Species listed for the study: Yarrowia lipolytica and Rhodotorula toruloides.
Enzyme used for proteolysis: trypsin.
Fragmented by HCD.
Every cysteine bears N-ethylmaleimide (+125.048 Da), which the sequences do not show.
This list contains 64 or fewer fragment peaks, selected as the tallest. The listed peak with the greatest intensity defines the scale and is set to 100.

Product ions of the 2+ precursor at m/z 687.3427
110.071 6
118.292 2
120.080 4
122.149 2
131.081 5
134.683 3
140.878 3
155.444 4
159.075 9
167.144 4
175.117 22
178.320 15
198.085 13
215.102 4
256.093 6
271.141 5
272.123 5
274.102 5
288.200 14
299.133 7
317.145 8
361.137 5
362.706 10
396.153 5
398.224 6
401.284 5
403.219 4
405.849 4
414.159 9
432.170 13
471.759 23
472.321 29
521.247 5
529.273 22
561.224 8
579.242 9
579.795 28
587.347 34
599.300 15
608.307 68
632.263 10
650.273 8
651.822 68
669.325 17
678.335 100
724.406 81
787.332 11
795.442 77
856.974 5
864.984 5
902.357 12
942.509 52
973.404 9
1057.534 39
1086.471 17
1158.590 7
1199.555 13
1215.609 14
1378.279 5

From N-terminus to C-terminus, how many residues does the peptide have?
13 amino acid residues.

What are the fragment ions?
* 175.117 = y(1)
* 288.200 = y(2)
* 401.284 = y(3)
* 472.321 = y(4)
* 587.347 = y(5)
* 724.406 = y(6)
* 362.706 = y(6)^2+
* 795.442 = y(7)
* 398.224 = y(7)^2+
* 942.509 = y(8)
* 471.759 = y(8)^2+
* 1057.534 = y(9)
* 529.273 = y(9)^2+
* 1158.590 = y(10)
* 579.795 = y(10)^2+
* 1215.609 = y(11)
* 608.307 = y(11)^2+
* 651.822 = y(12)^2+
* 159.075 = b(2)
* 317.145 = b(4)
* 432.170 = b(5)
* 579.242 = b(6)
* 650.273 = b(7)
* 787.332 = b(8)
* 902.357 = b(9)
* 973.404 = b(10)
* 1086.471 = b(11)
* 1199.555 = b(12)
* 599.300 = y(11)-H2O^2+
* 198.085 = b(3)-H2O
* 299.133 = b(4)-H2O
* 414.159 = b(5)-H2O
* 561.224 = b(6)-H2O
* 632.263 = b(7)-H2O
* 131.081 = a(2)
* 678.335 = precursor-H2O^2+
* 256.093 = GTD-H2O internal
* 274.102 = GTD internal
* 110.071 = imm(H)
* 120.080 = imm(F)

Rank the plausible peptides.
#1 ASGTDFAHDAILR	firm

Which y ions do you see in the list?
y1, y2, y3, y4, y5, y6, y7, y8, y9, y10, y11 and y12.

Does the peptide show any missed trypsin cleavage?
Zero.

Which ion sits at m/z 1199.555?
The ion observed at m/z 1199.555 is b(12). It represents the first 12 residues (ASGTDFAHDAIL), charge 1+.